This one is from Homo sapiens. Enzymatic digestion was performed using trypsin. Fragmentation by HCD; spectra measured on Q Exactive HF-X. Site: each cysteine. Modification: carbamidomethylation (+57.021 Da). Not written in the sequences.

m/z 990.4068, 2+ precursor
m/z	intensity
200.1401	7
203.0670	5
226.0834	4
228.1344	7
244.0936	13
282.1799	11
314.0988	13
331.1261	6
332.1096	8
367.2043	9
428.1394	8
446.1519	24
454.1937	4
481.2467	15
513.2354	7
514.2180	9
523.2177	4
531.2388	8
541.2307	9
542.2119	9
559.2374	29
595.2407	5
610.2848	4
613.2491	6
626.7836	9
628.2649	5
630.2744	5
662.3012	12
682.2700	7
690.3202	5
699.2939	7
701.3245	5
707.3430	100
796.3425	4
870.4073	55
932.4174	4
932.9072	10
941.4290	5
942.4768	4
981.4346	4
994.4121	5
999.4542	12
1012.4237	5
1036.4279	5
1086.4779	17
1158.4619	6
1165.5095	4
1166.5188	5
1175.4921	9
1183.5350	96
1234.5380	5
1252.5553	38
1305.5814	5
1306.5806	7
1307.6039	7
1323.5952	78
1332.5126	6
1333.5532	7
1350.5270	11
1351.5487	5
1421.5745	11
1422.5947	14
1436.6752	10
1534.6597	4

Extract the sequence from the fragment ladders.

The precursor sits at m/z 990.4068 with charge 2+, so the neutral mass is 1978.799 Da.

The y series goes from the C-terminus, and its starting value is water plus a proton (19.018):
y? 367.2043: +348.1865 = a stretch of undetermined residues
y? 481.2467: +114.0424 = N
y? 610.2848: +129.0381 = E
y? 707.3430: +97.0582 = P
y? 870.4073: +163.0643 = Y
y? 999.4542: +129.0469 = E
y? 1086.4779: +87.0237 = S
y? 1183.5350: +97.0571 = P
y? 1350.5270: +166.9920 = S(+79.97)
y? 1421.5745: +71.0475 = A
y? 1534.6597: +113.0852 = L/I
Spacing between the final y ion and MH+: 445.15 = a stretch of undetermined residues

Here is the b series, read from the N-terminus and starting from a proton (1.007):
b2 203.0670: +202.0597 = possibly A + M, or D + S (order not shown)
b3 332.1096: +129.0426 = E
b4 446.1519: +114.0423 = N
b5 559.2374: +113.0855 = L/I
b6 630.2744: +71.0370 = A

Putting the steps together: [202.0597 Da]ENLAS[Phospho]PSEYPEN[348.1865 Da]. This is not a full sequence. I and L are not distinguished.

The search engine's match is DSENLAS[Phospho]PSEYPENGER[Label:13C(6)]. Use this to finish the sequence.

Gap 202.0597 -> DS (202.059)
Gap 348.1865 -> GER[Label:13C(6)] (348.185)
Peptide mass: 1978.789 Da (calculated).

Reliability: 0.99
Marked peaks: 200.1401 int. NL-CO | 203.0670 b(2) | 226.0834 int. EN-H2O | 228.1344 int. NL | 244.0936 int. EN | 314.0988 b(3)-H2O | 331.1261 int. SEN | 332.1096 b(3) | 367.2043 y(3) | 428.1394 b(4)-H2O | 446.1519 b(4) | 481.2467 y(4) | 531.2388 a(5) | 541.2307 b(5)-H2O | 542.2119 b(5)-NH3 | 559.2374 b(5) | 610.2848 y(5) | 613.2491 b(6)-NH3 | 626.7836 y(11)-H3PO4^2 | 630.2744 b(6) | 662.3012 y(12)-H3PO4^2 | 690.3202 y(6)-NH3 | 699.2939 b(7)-H3PO4 | 707.3430 y(6) | 796.3425 b(8)-H3PO4 | 870.4073 y(7) | 981.4346 y(8)-H2O | 999.4542 y(8) | 1012.4237 b(10)-H3PO4 | 1086.4779 y(9) | 1166.5188 y(10)-NH3 | 1175.4921 b(11)-H3PO4 | 1183.5350 y(10) | 1252.5553 y(11)-H3PO4 | 1323.5952 y(12)-H3PO4 | 1332.5126 y(11)-H2O | 1350.5270 y(11) | 1421.5745 y(12) | 1436.6752 y(13)-H3PO4 | 1534.6597 y(13)